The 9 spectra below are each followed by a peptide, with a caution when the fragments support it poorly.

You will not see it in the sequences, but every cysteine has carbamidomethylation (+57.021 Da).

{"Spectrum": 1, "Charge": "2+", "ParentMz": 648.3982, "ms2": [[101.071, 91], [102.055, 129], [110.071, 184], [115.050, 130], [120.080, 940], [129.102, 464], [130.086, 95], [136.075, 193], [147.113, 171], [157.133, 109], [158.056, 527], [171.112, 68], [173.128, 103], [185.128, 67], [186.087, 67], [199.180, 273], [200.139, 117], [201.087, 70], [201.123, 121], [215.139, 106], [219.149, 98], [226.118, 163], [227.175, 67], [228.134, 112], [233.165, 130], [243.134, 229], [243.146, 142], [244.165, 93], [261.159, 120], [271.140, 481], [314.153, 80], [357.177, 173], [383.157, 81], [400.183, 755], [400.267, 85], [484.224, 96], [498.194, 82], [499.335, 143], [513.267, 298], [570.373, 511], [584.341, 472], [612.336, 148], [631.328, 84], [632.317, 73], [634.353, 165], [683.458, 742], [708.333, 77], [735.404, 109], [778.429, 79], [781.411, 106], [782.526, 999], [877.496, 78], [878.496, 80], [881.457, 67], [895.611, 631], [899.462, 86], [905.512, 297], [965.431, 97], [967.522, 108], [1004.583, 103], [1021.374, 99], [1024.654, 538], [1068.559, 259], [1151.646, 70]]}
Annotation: -
Leading candidate: unassigned

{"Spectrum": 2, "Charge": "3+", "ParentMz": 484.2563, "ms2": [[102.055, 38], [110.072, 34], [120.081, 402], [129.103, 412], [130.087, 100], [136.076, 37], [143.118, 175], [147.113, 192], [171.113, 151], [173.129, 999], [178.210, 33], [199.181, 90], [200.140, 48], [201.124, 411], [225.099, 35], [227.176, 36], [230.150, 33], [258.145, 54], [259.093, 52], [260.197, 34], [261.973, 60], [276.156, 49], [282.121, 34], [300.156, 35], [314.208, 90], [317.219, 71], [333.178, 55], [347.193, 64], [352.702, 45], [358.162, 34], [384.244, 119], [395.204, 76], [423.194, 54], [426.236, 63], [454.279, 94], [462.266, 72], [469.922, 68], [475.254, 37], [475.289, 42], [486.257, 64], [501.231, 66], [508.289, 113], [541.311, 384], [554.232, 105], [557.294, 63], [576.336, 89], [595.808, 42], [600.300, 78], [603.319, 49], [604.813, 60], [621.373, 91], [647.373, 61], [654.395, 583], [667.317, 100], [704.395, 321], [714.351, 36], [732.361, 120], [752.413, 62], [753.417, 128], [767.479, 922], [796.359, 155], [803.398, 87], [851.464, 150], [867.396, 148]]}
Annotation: 102.06 (immonium E), 120.08 (immonium F), 129.10 (y1-H2O), 130.09 (y1-NH3), 147.11 (y1), 258.15 (y2-H2O), 276.16 (y2), 300.16 (b5++), 347.19 (y3), 352.70 (y7++), 358.16 (internal EEV), 426.24 (y8++), 475.29 (y4), 486.26 (internal KEEV), 576.34 (y5), 595.81 (y11-H2O++), 604.81 (y11++), 647.37 (y6), 704.40 (y7), 803.40 (b7), 851.46 (y8)
Leading candidate: (ac)-AKEEVFGATKAEK as its M+1 isotope
Posterior probability: 99%
Close rivals: none
Calculated mass: 1448.7511 Da; Stretches of unproven order: A1-K2, E3-V5

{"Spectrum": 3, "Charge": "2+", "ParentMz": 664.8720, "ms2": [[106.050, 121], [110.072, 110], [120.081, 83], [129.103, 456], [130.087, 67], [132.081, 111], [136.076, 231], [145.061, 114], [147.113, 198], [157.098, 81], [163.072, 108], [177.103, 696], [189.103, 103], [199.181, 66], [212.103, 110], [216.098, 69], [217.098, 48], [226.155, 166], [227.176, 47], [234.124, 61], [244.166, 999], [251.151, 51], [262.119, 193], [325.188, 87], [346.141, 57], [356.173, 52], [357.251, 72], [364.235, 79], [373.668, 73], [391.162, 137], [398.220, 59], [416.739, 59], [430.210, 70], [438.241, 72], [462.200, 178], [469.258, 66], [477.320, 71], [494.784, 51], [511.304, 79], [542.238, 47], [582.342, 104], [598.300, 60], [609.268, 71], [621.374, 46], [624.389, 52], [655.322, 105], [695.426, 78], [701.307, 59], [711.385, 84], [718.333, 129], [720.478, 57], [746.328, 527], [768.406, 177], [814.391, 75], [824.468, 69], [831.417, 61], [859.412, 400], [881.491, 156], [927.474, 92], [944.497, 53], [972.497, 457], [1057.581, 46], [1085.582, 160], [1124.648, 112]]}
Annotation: -
Leading candidate: none found

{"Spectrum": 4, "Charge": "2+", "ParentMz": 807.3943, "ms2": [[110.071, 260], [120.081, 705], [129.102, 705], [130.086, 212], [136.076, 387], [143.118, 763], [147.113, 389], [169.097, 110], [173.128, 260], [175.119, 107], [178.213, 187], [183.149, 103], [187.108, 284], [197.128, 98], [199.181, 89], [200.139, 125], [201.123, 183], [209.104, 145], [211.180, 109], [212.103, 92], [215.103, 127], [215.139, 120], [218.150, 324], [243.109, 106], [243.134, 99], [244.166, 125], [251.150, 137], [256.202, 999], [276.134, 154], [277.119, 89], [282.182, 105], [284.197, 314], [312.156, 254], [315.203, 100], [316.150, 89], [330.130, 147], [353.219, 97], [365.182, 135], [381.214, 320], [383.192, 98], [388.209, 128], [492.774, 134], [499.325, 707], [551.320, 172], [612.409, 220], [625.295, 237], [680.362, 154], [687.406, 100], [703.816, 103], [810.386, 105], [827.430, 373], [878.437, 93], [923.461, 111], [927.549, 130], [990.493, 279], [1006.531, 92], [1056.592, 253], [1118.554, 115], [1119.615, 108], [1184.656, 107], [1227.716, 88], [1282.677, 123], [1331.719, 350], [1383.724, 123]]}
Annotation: 129.10 (y1-H2O), 130.09 (y1-NH3), 143.12 (a1), 147.11 (y1), 200.14 (y2-H2O), 201.12 (y2-NH3), 218.15 (y2), 282.18 (b2-NH3), 365.18 (y3), 499.33 (b4), 612.41 (b5), 1006.53 (b8)
Leading candidate: (ac)-KKLSIS(ph)NLN(deam)QM(ox)AK
Posterior probability: 30%
Close rivals: (ac)-KKLSIS(ph)N(deam)LNQM(ox)AK 25%; (ac)-KKLSIS(ph)NLNQ(deam)M(ox)AK 25%; (ac)-KKLSIS(ph)NLNQM(ox)AK as its M+1 isotope 10%

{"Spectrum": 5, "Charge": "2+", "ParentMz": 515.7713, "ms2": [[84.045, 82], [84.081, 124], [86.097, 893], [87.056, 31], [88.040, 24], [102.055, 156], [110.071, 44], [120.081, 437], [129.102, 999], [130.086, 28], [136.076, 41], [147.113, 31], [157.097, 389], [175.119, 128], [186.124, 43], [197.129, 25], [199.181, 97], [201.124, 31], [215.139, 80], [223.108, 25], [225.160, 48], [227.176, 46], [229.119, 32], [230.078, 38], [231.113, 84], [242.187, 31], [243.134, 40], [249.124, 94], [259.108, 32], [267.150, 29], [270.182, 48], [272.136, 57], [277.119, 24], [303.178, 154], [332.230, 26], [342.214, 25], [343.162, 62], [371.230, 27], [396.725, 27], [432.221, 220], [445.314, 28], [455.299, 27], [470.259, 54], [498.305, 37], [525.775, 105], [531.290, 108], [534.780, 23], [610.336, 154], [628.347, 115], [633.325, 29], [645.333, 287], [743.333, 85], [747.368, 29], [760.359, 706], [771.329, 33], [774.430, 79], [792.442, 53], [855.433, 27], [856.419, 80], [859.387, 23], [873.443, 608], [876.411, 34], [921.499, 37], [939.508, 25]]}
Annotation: 84.05 (immonium E-H2O), 86.10 (immonium L/I), 87.06 (immonium N), 88.04 (immonium D), 102.06 (immonium E), 175.12 (y1), 201.12 (internal LD-CO), 229.12 (internal LD), 230.08 (internal DN), 303.18 (y3), 343.16 (internal LDN), 432.22 (y4), 531.29 (y5), 645.33 (y6), 743.33 (y7-NH3), 760.36 (y7), 855.43 (y8-H2O), 856.42 (y8-NH3), 873.44 (y8)
Leading candidate: (ac)-ILDNVEGAR as its M+2 isotope
Posterior probability: 90%
Close rivals: none
Calculated mass: 1027.5298 Da; Stretches of unproven order: G7-A8

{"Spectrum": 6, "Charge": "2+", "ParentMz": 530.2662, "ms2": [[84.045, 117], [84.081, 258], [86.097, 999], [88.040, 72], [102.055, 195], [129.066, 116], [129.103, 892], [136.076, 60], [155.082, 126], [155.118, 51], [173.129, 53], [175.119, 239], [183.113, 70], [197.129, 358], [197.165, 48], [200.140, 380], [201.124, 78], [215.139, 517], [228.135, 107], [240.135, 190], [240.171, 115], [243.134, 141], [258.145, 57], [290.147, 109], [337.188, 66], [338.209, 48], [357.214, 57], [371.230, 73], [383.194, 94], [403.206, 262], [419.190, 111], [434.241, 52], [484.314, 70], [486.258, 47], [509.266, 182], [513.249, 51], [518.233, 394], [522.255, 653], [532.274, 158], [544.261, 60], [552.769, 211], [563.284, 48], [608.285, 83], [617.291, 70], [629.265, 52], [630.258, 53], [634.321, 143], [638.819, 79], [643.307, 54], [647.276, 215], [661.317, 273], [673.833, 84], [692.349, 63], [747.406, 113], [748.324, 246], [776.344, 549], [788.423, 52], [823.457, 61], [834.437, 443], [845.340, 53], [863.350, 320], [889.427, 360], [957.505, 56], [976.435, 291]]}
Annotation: 84.05 (immonium E-H2O), 84.08 (immonium K-NH3), 86.10 (immonium L/I), 88.04 (immonium D), 102.06 (immonium E), 175.12 (y1), 290.15 (y2), 371.23 (a3), 419.19 (y3), 532.27 (y4), 643.31 (y5-H2O), 661.32 (y5), 776.34 (y6), 889.43 (y7)
Leading candidate: (ac)-KIDELEDR
Posterior probability: 99%
Close rivals: none
Calculated mass: 1058.5244 Da; Stretches of unproven order: none

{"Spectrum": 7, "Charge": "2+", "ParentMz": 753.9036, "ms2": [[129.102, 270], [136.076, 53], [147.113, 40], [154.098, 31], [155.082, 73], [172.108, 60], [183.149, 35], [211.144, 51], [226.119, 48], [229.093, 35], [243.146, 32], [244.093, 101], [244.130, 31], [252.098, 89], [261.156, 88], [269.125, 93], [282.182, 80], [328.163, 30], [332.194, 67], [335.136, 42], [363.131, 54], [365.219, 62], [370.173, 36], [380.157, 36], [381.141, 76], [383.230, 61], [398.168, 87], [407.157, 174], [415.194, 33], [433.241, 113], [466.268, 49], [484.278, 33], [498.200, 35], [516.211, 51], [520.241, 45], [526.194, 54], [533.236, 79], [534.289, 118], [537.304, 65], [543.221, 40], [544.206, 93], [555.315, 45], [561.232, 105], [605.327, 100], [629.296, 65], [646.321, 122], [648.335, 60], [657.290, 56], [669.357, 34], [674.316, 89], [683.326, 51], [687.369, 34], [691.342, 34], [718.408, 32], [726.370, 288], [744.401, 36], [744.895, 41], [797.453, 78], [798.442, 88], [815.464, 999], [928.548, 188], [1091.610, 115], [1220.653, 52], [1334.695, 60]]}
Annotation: -
Leading candidate: no confident match

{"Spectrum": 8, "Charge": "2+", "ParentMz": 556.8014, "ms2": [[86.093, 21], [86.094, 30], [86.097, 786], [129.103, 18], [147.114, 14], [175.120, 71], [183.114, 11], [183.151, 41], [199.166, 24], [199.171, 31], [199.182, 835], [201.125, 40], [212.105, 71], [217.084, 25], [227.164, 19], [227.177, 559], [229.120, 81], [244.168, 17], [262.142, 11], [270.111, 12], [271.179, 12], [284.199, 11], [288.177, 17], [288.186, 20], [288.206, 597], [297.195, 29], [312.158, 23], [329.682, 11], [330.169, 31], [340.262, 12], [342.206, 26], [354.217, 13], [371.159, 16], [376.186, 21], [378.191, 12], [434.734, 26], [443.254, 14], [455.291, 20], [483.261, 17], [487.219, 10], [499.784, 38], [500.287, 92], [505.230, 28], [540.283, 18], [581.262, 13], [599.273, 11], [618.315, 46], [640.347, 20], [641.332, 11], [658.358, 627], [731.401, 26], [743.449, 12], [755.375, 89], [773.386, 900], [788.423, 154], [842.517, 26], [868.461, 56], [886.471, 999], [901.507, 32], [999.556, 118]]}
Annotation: 86.10 (immonium L/I), 175.12 (y1), 199.18 (internal LL-CO), 201.13 (internal LN(deam)-CO), 227.18 (internal LL), 229.12 (internal LN(deam)), 271.18 (y2-NH3), 288.21 (y2), 329.68 (y6++), 342.21 (internal LLN(deam)), 500.29 (y9++), 641.33 (y6-NH3), 658.36 (y6), 773.39 (y7), 886.47 (y8), 999.56 (y9)
Leading candidate: (pyro)-ELLN(deam)GANQIR as its M+2 isotope
Posterior probability: 99%
Close rivals: none
Calculated mass: 1109.5829 Da; Stretches of unproven order: G5-Q8

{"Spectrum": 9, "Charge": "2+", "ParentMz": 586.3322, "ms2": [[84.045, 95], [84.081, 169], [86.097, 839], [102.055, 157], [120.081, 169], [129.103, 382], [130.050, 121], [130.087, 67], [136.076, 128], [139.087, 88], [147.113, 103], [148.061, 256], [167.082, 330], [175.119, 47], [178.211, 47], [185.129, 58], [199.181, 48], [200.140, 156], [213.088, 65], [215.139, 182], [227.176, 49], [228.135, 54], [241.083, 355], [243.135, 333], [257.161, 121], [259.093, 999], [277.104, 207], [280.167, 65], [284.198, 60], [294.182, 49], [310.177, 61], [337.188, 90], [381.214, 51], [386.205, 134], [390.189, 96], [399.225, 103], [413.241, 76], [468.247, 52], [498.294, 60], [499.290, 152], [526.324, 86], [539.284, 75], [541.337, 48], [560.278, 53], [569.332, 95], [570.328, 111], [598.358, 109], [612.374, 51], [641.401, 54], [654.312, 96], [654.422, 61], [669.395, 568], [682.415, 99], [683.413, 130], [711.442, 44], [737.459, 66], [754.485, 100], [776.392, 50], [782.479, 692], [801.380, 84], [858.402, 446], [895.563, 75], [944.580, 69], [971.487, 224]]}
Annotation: 84.05 (immonium Q-NH3), 84.08 (immonium K-NH3), 86.10 (immonium L/I), 129.10 (y1-H2O), 130.09 (y1-NH3), 147.11 (y1), 257.16 (y2-H2O), 284.20 (internal AVL), 399.23 (internal AVLD), 499.29 (b5), 570.33 (b6), 641.40 (a7), 669.40 (b7), 754.49 (a8), 782.48 (b8)
Leading candidate: (ac)-GVTAKAVLDQK
Posterior probability: 90%
Close rivals: none
Calculated mass: 1170.6608 Da; Stretches of unproven order: G1-K5, D9-Q10

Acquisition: The sample comes from Borreliella burgdorferi. Cultured spirochetes; membrane proteins enriched by surface biotinylation, total proteome fractionated by high pH reversed-phase chromatography; tryptic digests analysed by LC-MS/MS (Q Exactive and other instruments).